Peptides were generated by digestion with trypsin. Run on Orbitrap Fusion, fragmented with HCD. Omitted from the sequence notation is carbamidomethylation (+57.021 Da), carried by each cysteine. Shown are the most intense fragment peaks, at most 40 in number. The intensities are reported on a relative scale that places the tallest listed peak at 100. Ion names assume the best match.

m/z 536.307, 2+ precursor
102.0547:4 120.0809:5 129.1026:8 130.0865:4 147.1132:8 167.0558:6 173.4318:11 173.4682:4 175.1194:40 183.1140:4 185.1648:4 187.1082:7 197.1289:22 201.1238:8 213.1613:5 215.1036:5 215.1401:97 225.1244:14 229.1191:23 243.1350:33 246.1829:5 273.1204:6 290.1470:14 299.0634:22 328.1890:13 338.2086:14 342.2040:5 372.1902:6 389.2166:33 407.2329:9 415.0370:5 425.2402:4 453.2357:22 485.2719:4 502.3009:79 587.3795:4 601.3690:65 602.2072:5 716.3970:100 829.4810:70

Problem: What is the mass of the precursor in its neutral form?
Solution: Neutral mass = 2 × (m/z − 1.00728) = 1070.599 Da.

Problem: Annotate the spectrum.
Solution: y1 175.1194 | y2 290.1470 | y3 389.2166 | y4 502.3009 | y5 601.3690 | y6 716.3970 | y7 829.4810 | b2 243.1350 | y2-NH3 273.1204 | y3-NH3 372.1902 | y4-NH3 485.2719 | b2-H2O 225.1244 | b3-H2O 338.2086 | b4-H2O 453.2357 | a1 102.0547 | a2 215.1401 | internal VL-CO 185.1648 | internal DV-CO 187.1082 | internal LD-CO 201.1238 | internal VL 213.1613 | internal DV 215.1036 | internal LD 229.1191 | internal LDV 328.1890 | internal LLD 342.2040

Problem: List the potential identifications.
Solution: ELLDVLVDR
How sure: 99%

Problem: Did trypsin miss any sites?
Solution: None.